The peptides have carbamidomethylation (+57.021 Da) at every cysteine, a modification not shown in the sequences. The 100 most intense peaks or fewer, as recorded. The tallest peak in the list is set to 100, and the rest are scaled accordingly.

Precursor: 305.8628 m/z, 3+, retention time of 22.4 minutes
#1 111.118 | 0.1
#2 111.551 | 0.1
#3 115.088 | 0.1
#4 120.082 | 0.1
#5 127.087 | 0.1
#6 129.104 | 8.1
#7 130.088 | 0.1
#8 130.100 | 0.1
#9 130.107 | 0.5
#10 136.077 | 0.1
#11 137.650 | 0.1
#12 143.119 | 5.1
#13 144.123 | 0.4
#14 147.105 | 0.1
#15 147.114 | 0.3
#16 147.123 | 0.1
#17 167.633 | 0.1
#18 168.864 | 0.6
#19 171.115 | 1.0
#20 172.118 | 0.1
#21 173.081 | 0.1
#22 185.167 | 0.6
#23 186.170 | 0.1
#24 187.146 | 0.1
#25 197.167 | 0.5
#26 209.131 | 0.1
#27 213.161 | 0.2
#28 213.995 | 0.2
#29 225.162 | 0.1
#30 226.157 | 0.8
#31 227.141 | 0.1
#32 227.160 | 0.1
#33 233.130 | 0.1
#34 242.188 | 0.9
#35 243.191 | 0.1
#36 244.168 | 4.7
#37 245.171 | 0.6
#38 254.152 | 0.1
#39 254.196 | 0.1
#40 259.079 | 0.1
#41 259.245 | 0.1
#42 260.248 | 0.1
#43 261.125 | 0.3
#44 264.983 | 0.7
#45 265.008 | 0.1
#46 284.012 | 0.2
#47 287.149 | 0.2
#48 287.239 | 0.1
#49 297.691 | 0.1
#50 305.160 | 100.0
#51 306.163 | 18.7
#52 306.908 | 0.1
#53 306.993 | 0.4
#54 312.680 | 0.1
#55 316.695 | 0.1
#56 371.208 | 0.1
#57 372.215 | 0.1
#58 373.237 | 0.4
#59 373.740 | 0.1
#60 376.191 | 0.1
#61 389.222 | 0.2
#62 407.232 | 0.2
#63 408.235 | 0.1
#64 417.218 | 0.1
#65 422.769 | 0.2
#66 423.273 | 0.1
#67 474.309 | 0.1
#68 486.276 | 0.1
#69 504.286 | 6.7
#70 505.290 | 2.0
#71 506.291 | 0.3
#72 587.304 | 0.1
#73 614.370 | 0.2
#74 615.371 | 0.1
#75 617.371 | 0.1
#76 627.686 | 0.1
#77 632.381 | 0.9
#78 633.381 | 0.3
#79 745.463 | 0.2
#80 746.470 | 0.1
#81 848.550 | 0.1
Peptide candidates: {"AVIKPYPK": "99%"}
Modifications: none | Calculated monoisotopic mass: 914.5589 Da | Precursor neutral mass: 914.567 Da
What each peak is: y1 +K 147.114 | y2 +P 244.168 | y3 +Y 407.232 | y4 +P 504.286 | y5 +K 632.381 | y5^2 316.695 | y6 +I 745.463 | y6^2 373.237 | y7^2 +V 422.769 | b2 +AV 171.115 | y1-18 129.104 | y1-17 130.088 | y2-18 226.157 | y2-17 227.141 | y3-18 389.222 | y4-18 486.276 | a2 143.119 | int VI-28 185.167 | int VI 213.161 | int PY-28 233.130 | int IK 242.188 | int PY 261.125 | Y immonium 136.077 | y1-18 13C 130.107 | a2 13C 144.123 | b2 13C 172.118 | int VI-28 13C 186.170 | y2-18 13C 227.160 | int IK 13C 243.191 | y2 13C 245.171 | y6^2 13C 373.740 | y3 13C 408.235 | y7^2 13C 423.273 | y4 13C 505.290 | y4 13C2 506.291 | y5 13C 633.381 | y6 13C 746.470

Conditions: The sample was obtained from Homo sapiens. Fragmentation = HCD.